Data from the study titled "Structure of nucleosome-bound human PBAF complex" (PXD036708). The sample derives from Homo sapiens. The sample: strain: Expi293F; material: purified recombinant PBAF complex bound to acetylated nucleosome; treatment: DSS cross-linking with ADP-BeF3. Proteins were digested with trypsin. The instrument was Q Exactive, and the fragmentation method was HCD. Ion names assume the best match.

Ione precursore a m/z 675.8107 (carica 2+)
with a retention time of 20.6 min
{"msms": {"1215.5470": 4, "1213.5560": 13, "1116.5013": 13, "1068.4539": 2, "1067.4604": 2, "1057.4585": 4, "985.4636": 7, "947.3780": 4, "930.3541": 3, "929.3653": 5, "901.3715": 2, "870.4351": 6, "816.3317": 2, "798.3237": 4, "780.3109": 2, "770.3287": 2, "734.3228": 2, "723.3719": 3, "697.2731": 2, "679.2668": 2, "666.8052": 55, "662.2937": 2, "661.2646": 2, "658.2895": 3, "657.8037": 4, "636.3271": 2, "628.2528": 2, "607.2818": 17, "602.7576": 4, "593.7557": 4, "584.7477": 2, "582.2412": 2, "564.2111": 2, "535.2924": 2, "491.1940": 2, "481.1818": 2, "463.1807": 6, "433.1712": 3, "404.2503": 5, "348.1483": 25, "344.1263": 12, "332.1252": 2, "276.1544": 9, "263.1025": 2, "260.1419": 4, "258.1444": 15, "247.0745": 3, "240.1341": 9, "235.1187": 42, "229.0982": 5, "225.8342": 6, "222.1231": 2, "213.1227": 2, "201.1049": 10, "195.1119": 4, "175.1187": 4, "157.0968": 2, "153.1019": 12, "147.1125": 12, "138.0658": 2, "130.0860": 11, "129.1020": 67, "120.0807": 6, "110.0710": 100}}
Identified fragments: 110.0710 -> imm H, 120.0807 -> imm F, 129.1020 -> y_1-H2O+, 130.0860 -> y_1-NH3+, 147.1125 -> y_1+, 201.1049 -> int PM-CO, 229.0982 -> int PM, 235.1187 -> b_2+, 247.0745 -> int MD, 258.1444 -> y_2-H2O+, 260.1419 -> int MK, 263.1025 -> int DF, 276.1544 -> y_2+, 344.1263 -> int PMD, 348.1483 -> b_3-H2O+, 404.2503 -> y_3+, 463.1807 -> b_4-H2O+, 481.1818 -> b_4+, 491.1940 -> int PMDF, 535.2924 -> y_4+, 593.7557 -> b_10-H2O++, 602.7576 -> b_10++, 607.2818 -> y_10++, 628.2528 -> b_5+, 666.8052 -> parent-H2O++, 697.2731 -> b_6-H2O+, 723.3719 -> y_6+, 798.3237 -> b_7-H2O+, 816.3317 -> b_7+, 870.4351 -> y_7+, 929.3653 -> b_8-H2O+, 947.3780 -> b_8+, 985.4636 -> y_8+, 1057.4585 -> b_9-H2O+, 1116.5013 -> y_9+, 1213.5560 -> y_10+
Proposed peptide: HPMDFSTMKEK
ID confidence: almost certain, 99%
Mods: none; Share of listed intensity explained: 85%; Cleavages seen: 9 of 10; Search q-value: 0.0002; Organism: Homo sapiens; Observed mass: 1349.607 Da